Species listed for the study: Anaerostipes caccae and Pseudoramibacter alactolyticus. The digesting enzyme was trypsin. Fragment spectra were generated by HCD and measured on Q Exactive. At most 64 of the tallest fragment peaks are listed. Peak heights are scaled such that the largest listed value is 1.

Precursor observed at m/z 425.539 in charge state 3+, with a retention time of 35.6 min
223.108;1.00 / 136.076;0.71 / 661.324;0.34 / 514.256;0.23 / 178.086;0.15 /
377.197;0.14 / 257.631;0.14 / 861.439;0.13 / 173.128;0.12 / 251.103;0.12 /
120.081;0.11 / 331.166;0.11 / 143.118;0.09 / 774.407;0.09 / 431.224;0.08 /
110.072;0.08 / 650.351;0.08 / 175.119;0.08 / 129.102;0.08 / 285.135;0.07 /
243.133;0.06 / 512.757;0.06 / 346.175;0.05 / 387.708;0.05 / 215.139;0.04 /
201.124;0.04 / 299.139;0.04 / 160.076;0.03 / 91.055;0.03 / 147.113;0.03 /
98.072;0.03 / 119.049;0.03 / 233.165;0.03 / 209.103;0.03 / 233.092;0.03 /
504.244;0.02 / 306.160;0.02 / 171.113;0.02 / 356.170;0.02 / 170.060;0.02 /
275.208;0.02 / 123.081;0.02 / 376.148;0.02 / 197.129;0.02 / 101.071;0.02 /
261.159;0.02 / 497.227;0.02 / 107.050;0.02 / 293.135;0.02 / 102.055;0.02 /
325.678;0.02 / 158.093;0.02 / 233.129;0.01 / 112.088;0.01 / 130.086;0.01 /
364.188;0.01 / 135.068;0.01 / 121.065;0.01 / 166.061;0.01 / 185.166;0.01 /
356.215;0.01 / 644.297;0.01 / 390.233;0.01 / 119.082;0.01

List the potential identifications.
SYYSIFHAMR [0.99]

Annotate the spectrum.
110.072 is imm(H), 112.088 is imm(R-NH3), 120.081 is imm(F), 136.076 is imm(Y), 158.093 is y1-NH3, 173.128 is internal SI-CO, 175.119 is y1, 201.124 is internal SI, 209.103 is internal HA, 223.108 is a2, 233.092 is b2-H2O, 233.165 is internal IF-CO, 251.103 is b2, 257.631 is y4++, 261.159 is internal IF, 285.135 is internal FH, 306.160 is y2, 331.166 is y5++, 346.175 is internal YSI-H2O, 356.170 is internal FHA, 364.188 is internal YSI, 377.197 is y3, 387.708 is y6++, 431.224 is y7++, 497.227 is y4-NH3, 504.244 is y8-NH3++, 512.757 is y8++, 514.256 is y4, 644.297 is y5-NH3, 661.324 is y5, 774.407 is y6, 861.439 is y7

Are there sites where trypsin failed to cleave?
The peptide contains none.

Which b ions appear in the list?
b2.

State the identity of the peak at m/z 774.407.
For m/z 774.407, the assignment is y6: the last 6 residues (IFHAMR), charge 1+.